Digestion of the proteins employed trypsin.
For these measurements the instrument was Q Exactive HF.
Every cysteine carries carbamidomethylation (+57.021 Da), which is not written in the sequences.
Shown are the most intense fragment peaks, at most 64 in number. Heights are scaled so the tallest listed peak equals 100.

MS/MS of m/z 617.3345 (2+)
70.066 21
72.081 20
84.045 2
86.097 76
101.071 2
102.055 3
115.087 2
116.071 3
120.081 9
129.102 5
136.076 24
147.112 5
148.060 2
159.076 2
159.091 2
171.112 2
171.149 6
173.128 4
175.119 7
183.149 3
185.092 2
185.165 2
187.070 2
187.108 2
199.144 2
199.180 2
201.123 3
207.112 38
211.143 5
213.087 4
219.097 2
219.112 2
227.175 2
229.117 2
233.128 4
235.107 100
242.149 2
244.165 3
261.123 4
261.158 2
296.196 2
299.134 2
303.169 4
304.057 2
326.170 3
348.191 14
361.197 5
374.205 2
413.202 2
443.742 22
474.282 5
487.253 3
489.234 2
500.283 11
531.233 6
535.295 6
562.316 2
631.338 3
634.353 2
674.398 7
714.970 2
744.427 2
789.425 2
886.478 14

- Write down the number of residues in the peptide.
  The peptide has 10 residues.

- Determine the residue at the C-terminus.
  R, that is, arginine.

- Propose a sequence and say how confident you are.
  1. AYLPDSILWR, 0.99

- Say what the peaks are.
  175.119 = y1, 361.197 = y2, 474.282 = y3, 674.398 = y5, 789.425 = y6, 886.478 = y7, 443.742 = y7²⁺, 500.283 = y8²⁺, 235.107 = b2, 348.191 = b3, 207.112 = a2, 173.128 = internal SI-CO, 183.149 = internal LP-CO, 185.092 = internal PD-CO, 199.180 = internal IL-CO, 201.123 = internal SI, 211.143 = internal LP, 213.087 = internal PD, 227.175 = internal IL, 326.170 = internal LPD, 374.205 = internal YLP, 413.202 = internal LPDS, 489.234 = internal YLPD, 70.066 = imm P, 86.097 = imm L/I, 136.076 = imm Y, 159.091 = imm W

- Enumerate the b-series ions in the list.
  b2 and b3.

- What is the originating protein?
  asparagine synthase (glutamine-hydrolyzing) (CNAG_05425, J9VX68), residues 482 to 491.